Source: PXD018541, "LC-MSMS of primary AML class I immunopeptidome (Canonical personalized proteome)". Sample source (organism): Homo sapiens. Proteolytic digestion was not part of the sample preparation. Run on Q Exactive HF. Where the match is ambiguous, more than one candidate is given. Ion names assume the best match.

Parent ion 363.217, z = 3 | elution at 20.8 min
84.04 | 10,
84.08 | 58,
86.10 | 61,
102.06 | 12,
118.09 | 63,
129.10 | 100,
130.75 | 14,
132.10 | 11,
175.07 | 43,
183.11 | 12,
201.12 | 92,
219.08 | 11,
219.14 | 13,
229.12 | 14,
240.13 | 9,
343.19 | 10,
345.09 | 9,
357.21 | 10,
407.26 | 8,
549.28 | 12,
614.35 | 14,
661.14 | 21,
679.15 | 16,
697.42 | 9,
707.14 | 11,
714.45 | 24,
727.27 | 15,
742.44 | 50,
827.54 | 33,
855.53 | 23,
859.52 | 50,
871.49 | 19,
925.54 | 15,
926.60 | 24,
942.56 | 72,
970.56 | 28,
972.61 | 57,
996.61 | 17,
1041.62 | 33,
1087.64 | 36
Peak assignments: 118.09 [y1]; 859.52 [y7]; 972.61 [y8]; 229.12 [b2]; 357.21 [b3]; 614.35 [b5]; 742.44 [b6]; 871.49 [b7]; 970.56 [b8]; 201.12 [a2]; 714.45 [a6]; 942.56 [a8]; 1087.64 [precursor]; 84.04 [imm E-H2O]; 84.08 [imm K-NH3]; 86.10 [imm L/I]; 102.06 [imm E]
Top hit: DLKEKKEVV [0.95]
Mods: none; Bonds covered: 7 of 8; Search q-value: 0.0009; Source protein: Prothymosin alpha (PTMA, P06454); Protein positions: 16-24; Precursor neutral mass: 1086.629 Da; Residues the ladder does not order: E4-K5